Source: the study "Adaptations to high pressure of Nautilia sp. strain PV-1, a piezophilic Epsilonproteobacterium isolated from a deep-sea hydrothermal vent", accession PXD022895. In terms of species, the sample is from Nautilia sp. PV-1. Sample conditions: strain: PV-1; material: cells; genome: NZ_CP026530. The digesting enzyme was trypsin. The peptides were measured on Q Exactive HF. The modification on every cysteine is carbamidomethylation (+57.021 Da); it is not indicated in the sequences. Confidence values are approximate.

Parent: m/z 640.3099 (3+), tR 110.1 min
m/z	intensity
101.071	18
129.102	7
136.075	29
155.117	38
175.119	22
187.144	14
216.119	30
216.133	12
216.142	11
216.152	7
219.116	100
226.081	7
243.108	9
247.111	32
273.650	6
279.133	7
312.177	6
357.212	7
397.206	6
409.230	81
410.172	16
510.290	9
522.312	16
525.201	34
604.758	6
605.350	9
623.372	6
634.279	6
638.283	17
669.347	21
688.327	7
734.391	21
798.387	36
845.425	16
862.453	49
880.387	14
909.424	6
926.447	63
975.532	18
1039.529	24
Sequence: M(ox)VYDINQIQEM(ox)LPHR, 0.99
Modified residues: oxidation on M1 and oxidation on M11 | Calculated monoisotopic mass: 1917.9077 Da | Intensity explained: 77% | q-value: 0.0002 | Source protein: 3-hydroxyacyl-[acyl-carrier-protein] dehydratase FabZ (fabZ, B9L771) | Position in protein: 1-15 | Neutral mass: 1917.908 Da
Fragment ions:
175.119: y1
312.177: y2
409.230: y3
522.312: y4
669.347: y5
798.387: y6
926.447: y7
1039.529: y8
247.111: b2
410.172: b3
525.201: b4
638.283: b5
880.387: b7
605.350: y5-CH4SO
734.391: y6-CH4SO
862.453: y7-CH4SO
909.424: y7-NH3
975.532: y8-CH4SO
688.327: b6-CH4SO
219.116: a2
243.108: int NQ
101.071: imm(Q)
136.075: imm(Y)